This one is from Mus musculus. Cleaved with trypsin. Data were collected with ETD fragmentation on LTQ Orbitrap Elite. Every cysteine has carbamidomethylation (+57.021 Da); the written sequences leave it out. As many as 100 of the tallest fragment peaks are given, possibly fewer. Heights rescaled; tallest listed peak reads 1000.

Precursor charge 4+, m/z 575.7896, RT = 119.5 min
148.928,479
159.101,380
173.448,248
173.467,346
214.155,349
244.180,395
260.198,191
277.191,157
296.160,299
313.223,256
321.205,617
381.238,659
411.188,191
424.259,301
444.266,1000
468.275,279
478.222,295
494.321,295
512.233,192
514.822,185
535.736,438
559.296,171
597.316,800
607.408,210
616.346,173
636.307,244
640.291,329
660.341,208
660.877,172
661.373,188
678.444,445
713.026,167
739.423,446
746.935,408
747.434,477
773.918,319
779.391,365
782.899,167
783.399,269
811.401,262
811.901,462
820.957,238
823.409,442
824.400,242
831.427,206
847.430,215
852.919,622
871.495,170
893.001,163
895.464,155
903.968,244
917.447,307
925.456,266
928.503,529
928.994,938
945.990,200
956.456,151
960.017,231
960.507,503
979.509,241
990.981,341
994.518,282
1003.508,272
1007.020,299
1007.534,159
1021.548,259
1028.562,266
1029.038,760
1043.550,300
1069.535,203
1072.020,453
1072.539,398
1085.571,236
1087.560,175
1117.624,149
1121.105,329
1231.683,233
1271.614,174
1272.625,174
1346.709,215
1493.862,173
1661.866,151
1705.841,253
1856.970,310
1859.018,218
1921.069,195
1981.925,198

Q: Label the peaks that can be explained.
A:
  159.101 z1
  296.160 z2
  411.188 z3
  512.233 z4
  640.291 z5
  478.222 z8^2+
  535.736 z9^2+
  852.919 z15^2+
  917.447 z16^2+
  990.981 z17^2+
  713.026 z18^3+
  321.205 c2
  468.275 c3
  597.316 c4
  823.409 c6
  1021.548 c8
  1231.683 c10
  616.346 c10^2+
  1346.709 c11
  773.918 c13^2+
  1661.866 c14
  831.427 c14^2+
  895.464 c15^2+
  945.990 c16^2+
  1003.508 c17^2+
  1072.020 c18^2+
  1705.841 z15+1

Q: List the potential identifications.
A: FRFEEPVVLPDLSDQTDHR, probability 99%

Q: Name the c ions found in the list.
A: c2, c3, c4, c6, c8, c10, c11, c13, c14, c15, c16, c17 and c18.